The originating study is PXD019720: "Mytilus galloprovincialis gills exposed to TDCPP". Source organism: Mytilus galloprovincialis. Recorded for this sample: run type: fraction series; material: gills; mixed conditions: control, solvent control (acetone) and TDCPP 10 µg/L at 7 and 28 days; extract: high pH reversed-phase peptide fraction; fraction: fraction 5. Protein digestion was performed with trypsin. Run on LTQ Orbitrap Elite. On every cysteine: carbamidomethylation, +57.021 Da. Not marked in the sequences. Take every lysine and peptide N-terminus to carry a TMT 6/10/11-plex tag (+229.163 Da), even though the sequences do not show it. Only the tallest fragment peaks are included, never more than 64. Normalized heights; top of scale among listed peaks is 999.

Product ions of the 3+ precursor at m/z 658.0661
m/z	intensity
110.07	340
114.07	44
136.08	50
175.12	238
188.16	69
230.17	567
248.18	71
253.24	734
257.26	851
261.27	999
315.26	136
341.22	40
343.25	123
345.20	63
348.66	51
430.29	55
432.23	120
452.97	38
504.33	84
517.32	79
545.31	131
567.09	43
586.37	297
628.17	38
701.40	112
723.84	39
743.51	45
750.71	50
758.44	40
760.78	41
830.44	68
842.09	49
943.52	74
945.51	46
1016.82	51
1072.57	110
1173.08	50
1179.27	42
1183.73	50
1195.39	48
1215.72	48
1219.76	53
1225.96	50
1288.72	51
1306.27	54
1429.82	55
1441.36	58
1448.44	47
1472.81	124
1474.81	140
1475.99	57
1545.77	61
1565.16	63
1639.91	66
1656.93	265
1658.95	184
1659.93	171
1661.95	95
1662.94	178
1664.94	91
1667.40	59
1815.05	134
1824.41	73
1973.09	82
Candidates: {"ISLKELEDNLLAR": 0.99}
Formula: C82[13C]8H156N20[15N]2O26; Calculated mass: 1971.1770 Da; Mass error: -0.3 ppm; Bonds covered: 9 of 12; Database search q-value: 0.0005; Protein: Dynein heavy chain, axonemal (MGAL_10B014589, A0A8B6CLV8); Species: Mytilus galloprovincialis
Annotated peaks: y1 (175.12) | intact tag (230.17) | a1 (315.26) | b1 (343.25) | b2 (430.29) | y5 (586.37) | y6 (701.40) | y7 (830.44) | y8 (943.52) | y9 (1072.57) | y10 (1429.82)